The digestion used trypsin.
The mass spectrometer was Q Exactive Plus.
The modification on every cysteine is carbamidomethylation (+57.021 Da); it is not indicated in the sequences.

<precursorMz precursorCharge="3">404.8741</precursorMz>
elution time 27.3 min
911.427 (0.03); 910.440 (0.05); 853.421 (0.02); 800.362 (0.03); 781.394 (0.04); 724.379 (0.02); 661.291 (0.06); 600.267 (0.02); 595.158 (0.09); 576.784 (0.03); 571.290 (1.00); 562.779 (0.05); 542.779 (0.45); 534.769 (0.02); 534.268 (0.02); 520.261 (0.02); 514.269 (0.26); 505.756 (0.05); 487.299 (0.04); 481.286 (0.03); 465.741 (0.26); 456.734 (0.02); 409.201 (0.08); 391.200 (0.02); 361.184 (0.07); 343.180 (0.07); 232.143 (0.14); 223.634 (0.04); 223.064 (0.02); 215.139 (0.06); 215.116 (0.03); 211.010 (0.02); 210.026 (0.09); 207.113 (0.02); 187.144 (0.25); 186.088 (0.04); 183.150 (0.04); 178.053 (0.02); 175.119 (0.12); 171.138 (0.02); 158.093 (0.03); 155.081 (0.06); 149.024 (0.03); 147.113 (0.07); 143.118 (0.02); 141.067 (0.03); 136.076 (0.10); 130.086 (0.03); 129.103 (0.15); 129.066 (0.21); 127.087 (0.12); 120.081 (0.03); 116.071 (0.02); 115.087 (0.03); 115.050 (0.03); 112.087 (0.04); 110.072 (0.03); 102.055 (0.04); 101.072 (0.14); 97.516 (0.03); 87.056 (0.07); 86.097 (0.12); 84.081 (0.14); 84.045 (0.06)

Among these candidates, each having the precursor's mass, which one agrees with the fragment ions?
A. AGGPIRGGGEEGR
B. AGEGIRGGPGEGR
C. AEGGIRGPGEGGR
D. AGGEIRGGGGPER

A
A count of matched b and y ions gives 11 for A, 6 for B, 3 for C and 6 for D.

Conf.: almost certain, 99%
Fragment annotation: y12^2 at 571.290, y11^2 at 542.779, y10^2 at 514.269, y9^2 at 465.741, b2 at 129.066, a2 at 101.072, y2 at 232.143, imm(L/I) at 86.097, y1 at 175.119, int. GP-CO at 127.087, y8^2 at 409.201, y3 at 361.184, y10^3 at 343.180, int. GG-CO at 87.056, y7 at 661.291, imm(E-H2O) at 84.045, int. GP at 155.081, y10-NH3^2 at 505.756, y12-NH3^2 at 562.779, imm(R-NH3) at 112.087, b3 at 186.088, imm(E) at 102.055, y8-NH3 at 800.362, int. GG at 115.050, a3 at 158.093, y2-NH3 at 215.116, int. PIRGG at 481.286, y11-NH3^2 iso1 at 534.769, y11-NH3^2 at 534.268, y9-H2O^2 at 456.734